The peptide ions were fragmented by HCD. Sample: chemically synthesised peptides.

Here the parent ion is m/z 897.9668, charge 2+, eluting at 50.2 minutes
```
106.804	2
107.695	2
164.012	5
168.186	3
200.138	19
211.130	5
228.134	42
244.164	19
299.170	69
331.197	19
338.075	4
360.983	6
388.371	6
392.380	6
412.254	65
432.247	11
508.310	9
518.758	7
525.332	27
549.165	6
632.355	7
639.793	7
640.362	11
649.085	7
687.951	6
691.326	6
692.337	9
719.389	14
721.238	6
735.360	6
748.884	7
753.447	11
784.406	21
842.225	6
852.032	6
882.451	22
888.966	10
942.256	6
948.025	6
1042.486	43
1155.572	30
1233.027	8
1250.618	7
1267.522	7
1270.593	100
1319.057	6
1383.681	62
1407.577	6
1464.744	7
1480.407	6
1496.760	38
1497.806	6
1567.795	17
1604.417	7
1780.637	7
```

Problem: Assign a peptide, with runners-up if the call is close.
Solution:
- NLALIDLC(+57.02)YSTVTSPK 99%

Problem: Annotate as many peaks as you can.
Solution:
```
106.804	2 [?]
107.695	2 [?]
164.012	5 [?]
168.186	3 [?]
200.138	19 [a2]
211.130	5 [?]
228.134	42 [b2]
244.164	19 [y2]
299.170	69 [b3]
331.197	19 [y3]
338.075	4 [?]
360.983	6 [?]
388.371	6 [?]
392.380	6 [?]
412.254	65 [b4]
432.247	11 [y4]
508.310	9 [b5-NH3]
518.758	7 [?]
525.332	27 [b5]
549.165	6 [?]
632.355	7 [y6]
639.793	7 [?]
640.362	11 [b6]
649.085	7 [?]
687.951	6 [?]
691.326	6 [?]
692.337	9 [y12 2+]
719.389	14 [y7]
721.238	6 [?]
735.360	6 [?]
748.884	7 [y13 2+]
753.447	11 [b7]
784.406	21 [y14 2+]
842.225	6 [?]
852.032	6 [?]
882.451	22 [y8]
888.966	10 [precursor-H2O 2+]
942.256	6 [?]
948.025	6 [?]
1042.486	43 [y9]
1155.572	30 [y10]
1233.027	8 [?]
1250.618	7 [?]
1267.522	7 [?]
1270.593	100 [y11]
1319.057	6 [?]
1383.681	62 [y12]
1407.577	6 [?]
1464.744	7 [b13]
1480.407	6 [?]
1496.760	38 [y13]
1497.806	6 [?]
1567.795	17 [y14]
1604.417	7 [?]
1780.637	7 [?]
```

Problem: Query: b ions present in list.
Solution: b2, b3, b4, b5, b6, b7 and b13.

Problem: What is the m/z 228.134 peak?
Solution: What appears at m/z 228.134 is b2, namely the first 2 residues (NL), charge 1+.

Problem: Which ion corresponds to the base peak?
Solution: The ion at m/z 1270.593 is y11, corresponding to the last 11 residues (DLCYSTVTSPK), charge 1+.

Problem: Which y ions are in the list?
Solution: y2, y3, y4, y6, y7, y8, y9, y10, y11, y12, y13 and y14.